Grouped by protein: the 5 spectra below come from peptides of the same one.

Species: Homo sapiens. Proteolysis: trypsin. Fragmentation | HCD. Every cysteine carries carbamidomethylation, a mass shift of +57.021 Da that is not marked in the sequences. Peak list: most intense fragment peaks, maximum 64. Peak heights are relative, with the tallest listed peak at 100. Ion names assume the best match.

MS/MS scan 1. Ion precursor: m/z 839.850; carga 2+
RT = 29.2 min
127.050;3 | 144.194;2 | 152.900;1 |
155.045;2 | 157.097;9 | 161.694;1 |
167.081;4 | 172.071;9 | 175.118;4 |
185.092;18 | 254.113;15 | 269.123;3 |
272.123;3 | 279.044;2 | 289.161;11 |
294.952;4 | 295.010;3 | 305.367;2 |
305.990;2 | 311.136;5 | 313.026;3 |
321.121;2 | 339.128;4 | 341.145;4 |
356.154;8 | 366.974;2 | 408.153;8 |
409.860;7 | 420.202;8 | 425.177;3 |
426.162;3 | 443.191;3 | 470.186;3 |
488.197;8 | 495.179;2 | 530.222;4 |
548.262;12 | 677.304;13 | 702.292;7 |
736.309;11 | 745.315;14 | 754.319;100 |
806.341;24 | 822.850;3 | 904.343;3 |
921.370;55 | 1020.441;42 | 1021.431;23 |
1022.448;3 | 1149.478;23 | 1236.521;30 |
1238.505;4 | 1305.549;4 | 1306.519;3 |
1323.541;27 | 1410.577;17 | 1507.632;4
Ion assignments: b2-NH3 (155.05), internal-PS-CO (157.10), internal-PS-H2O (167.08), b2 (172.07), y1 (175.12), internal-PS (185.09), internal-PSS-H2O (254.11), b3 (269.12), internal-PSS (272.12), y2 (289.16), b4-NH3 (339.13), b4 (356.15), y3 (420.20), b5-H2O (425.18), b5-NH3 (426.16), b5 (443.19), internal-PSSSQ(deam) (488.20), b6 (530.22), y4 (548.26), y5 (677.30), y13-H2O++ (745.32), y13++ (754.32), y6 (806.34), y7-NH3 (904.34), y7 (921.37), y8 (1020.44), y9 (1149.48), y10 (1236.52), y11-H2O (1305.55), y11-NH3 (1306.52), y11 (1323.54), y12 (1410.58), y13 (1507.63)
Likeliest peptide: GNPSSSQ(deam)VDEEQMNR
Match confidence: secure, 99%

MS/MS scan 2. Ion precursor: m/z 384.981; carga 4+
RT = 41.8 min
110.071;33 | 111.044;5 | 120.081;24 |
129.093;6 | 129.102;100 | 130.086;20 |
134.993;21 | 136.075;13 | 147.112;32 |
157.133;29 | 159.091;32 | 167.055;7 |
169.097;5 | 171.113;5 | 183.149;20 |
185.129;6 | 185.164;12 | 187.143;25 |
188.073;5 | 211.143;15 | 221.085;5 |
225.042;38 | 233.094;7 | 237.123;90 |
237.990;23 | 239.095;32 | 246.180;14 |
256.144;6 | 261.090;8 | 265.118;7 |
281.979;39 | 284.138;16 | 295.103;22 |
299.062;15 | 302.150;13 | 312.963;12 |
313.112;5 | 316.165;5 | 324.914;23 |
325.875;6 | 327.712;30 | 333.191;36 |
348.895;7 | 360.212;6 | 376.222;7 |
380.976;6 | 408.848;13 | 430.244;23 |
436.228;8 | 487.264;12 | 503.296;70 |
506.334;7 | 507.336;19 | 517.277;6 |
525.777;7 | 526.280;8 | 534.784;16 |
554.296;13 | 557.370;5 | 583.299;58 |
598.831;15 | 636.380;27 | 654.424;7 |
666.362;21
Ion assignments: immonium H (110.07), immonium F (120.08), y1-H2O (129.10), y1-NH3 (130.09), y1 (147.11), immonium W (159.09), b2-NH3 (211.14), internal-PGF (302.15), y2-NH3 (316.17), y2 (333.19), y3 (430.24), y4 (517.28), y9-H2O++ (525.78), y9-H2O++ isotope (526.28), y9++ (534.78), y10++ (598.83)
Likeliest peptide: KVIKPGFIHSPWK
Match confidence: secure, 99%

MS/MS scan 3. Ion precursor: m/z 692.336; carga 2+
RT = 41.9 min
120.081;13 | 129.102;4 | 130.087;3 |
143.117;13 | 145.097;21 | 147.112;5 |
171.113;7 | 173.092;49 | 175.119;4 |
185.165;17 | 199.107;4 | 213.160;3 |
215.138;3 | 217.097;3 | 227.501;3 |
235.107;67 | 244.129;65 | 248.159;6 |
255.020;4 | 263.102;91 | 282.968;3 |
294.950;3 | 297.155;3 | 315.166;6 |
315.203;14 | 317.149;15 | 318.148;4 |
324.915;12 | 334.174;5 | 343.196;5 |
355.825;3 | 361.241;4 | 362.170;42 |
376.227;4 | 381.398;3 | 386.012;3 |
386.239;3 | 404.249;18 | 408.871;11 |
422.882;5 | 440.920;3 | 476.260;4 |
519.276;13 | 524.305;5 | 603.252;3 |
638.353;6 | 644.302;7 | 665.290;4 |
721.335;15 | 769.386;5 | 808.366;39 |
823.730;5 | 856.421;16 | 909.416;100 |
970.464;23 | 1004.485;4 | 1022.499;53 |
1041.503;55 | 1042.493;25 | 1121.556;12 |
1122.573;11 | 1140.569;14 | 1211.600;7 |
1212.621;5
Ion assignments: immonium F (120.08), y1-H2O (129.10), y1-NH3 (130.09), y1 (147.11), internal-VI-CO (185.17), internal-VI (213.16), internal-IT (215.14), a2 (235.11), b2 (263.10), a3 (334.17), b3 (362.17), y4-H2O (386.24), y4 (404.25), y5 (519.28), y7 (721.34), y8 (808.37), y9 (909.42), y10-H2O (1004.49), y10 (1022.50), y11 (1121.56)
Likeliest peptide: N(deam)FVITSSDDGTVK
Match confidence: secure, 99%

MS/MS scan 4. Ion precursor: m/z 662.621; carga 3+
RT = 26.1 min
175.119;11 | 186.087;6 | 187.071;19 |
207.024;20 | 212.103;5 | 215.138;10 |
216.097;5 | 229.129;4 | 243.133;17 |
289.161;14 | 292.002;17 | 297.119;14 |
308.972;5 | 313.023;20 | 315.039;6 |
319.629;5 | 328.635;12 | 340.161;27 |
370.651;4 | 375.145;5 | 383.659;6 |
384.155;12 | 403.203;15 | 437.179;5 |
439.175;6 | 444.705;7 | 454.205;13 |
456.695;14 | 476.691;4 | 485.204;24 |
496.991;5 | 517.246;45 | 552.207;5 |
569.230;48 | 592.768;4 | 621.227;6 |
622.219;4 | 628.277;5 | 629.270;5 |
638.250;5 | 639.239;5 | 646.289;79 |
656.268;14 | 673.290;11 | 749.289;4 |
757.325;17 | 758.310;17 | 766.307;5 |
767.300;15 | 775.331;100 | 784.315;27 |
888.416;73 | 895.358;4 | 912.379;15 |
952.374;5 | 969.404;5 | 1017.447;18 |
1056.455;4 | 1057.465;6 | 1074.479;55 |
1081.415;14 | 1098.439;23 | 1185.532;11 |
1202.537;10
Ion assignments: y1 (175.12), internal-GQ (186.09), internal-GQ(deam) (187.07), b3 (212.10), internal-Q(deam)L-CO (215.14), internal-SQ (216.10), internal-Q(deam)L (243.13), y2 (289.16), b4 (340.16), y3 (403.20), b5-NH3 (437.18), b5 (454.21), y4 (517.25), b6-NH3 (552.21), b6 (569.23), y10-H2O++ (592.77), y5-H2O (628.28), b7-H2O (638.25), b7-NH3 (639.24), y5 (646.29), b7 (656.27), y6-H2O (757.33), y6-NH3 (758.31), b8-H2O (766.31), b8-NH3 (767.30), y6 (775.33), b8 (784.32), y7 (888.42), b9-NH3 (895.36), b9 (912.38), b10-NH3 (952.37), b10 (969.40), y8 (1017.45), y9 (1074.48), b11-NH3 (1081.42), b11 (1098.44), y10 (1202.54)
Likeliest peptide: PGGQNDSQQGQ(deam)LEENNNR
Match confidence: secure, 99%

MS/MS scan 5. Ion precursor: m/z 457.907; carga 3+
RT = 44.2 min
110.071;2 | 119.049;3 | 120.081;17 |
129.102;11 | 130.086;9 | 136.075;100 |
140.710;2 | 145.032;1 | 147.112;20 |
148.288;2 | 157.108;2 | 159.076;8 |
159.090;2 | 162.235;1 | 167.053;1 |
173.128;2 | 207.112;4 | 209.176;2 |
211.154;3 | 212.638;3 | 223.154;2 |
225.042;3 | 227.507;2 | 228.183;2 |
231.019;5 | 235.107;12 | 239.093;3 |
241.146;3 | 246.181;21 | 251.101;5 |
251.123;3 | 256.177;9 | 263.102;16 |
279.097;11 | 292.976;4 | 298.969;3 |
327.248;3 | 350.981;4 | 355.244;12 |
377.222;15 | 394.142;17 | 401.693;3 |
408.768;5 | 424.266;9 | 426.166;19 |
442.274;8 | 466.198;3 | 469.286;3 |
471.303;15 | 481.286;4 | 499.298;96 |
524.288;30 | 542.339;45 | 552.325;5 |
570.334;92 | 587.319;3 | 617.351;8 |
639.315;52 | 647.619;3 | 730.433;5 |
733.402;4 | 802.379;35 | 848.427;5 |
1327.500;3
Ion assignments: b2-NH3++ (120.08), y1-H2O (129.10), y1-NH3 (130.09), immonium Y (136.08), y1 (147.11), internal-AY-CO (207.11), b4-H2O++ (212.64), a2 (228.18), internal-AY (235.11), b5-H2O++ (241.15), y2 (246.18), internal-YD-CO (251.10), b2 (256.18), internal-DF (263.10), internal-YD (279.10), a3 (327.25), b3 (355.24), y3 (377.22), internal-DFM (394.14), y6++ (401.69), b4-H2O (424.27), internal-YDF (426.17), b4 (442.27), a5 (471.30), b5-H2O (481.29), b5 (499.30), y4 (524.29), a6 (542.34), b6-H2O (552.33), b6 (570.33), y5 (639.32), b7 (733.40), y6 (802.38), b8 (848.43)
Likeliest peptide: RVVSGAYDFMVK
Match confidence: secure, 99%

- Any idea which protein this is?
  F-box/WD repeat-containing protein 7 (FBXW7, Q969H0).

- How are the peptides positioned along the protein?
  GNPSSSQVDEEQMNR (21-35), PGGQNDSQQGQLEENNNR (66-83), KVIKPGFIHSPWK (340-352), RVVSGAYDFMVK (513-524), NFVITSSDDGTVK (635-647).

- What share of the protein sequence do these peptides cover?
  Sequence coverage is 10% (71 of 707 residues).